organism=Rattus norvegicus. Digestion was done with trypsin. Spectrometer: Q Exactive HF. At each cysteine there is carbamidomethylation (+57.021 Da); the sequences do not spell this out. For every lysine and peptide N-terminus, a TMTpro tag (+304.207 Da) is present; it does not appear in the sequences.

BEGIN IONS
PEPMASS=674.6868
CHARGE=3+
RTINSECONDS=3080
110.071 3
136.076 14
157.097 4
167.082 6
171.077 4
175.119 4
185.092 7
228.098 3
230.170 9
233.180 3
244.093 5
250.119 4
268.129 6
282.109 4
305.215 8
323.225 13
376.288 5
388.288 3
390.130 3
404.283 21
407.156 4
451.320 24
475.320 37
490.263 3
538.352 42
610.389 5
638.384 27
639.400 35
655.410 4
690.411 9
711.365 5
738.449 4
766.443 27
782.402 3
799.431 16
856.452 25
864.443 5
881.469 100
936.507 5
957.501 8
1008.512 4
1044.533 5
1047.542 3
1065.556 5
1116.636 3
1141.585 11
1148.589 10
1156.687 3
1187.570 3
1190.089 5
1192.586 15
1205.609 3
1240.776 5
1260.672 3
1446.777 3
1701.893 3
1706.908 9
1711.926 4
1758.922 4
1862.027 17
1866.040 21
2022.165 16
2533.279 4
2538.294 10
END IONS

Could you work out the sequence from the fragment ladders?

With m/z 674.6868 and charge 3+, the precursor has a neutral mass of 2021.039 Da.

The y ions, taken from the C-terminus, build up from water plus a proton (19.018):
y1 451.320: +432.302 = K(+304.21)
y2 538.352: +87.032 = S
y3 639.400: +101.048 = T
y4 799.431: +160.031 = C(+57.02)
y5 856.452: +57.021 = G
y6 957.501: +101.049 = T
y7 1044.533: +87.032 = S
y8 1141.585: +97.052 = P
Last y -> MH+ (whole peptide): 880.46 = residues not identified by this step

We read the b series from the N-terminus, starting from a proton (1.007):
b1 404.283: +403.276 = V with the terminal +304.21
b2 475.320: +71.037 = A
b3 638.384: +163.064 = Y
b4 766.443: +128.059 = Q
b5 881.469: +115.026 = D
b7 1065.556: +184.087 = maybe P + S; order not shown

Record: peptide VAYQDPSTGCTSK, matched; mass 2021.038 Da, calculated.

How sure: 0.99
Ions assigned: [(136.076, "immonium Y"), (157.097, "PS-CO internal"), (167.082, "PS-H2O internal"), (185.092, "PS internal"), (244.093, "QD internal"), (305.215, "tag ion"), (376.288, "a1"), (404.283, "b1"), (407.156, "YQD internal"), (451.320, "y1"), (475.320, "b2"), (538.352, "y2"), (610.389, "a3"), (638.384, "b3"), (639.400, "y3"), (738.449, "a4"), (766.443, "b4"), (782.402, "y4-NH3"), (799.431, "y4"), (856.452, "y5"), (864.443, "b5-NH3"), (881.469, "b5"), (957.501, "y6"), (1044.533, "y7"), (1047.542, "b7-H2O"), (1065.556, "b7"), (1141.585, "y8"), (1148.589, "b8-H2O"), (1205.609, "b9-H2O")]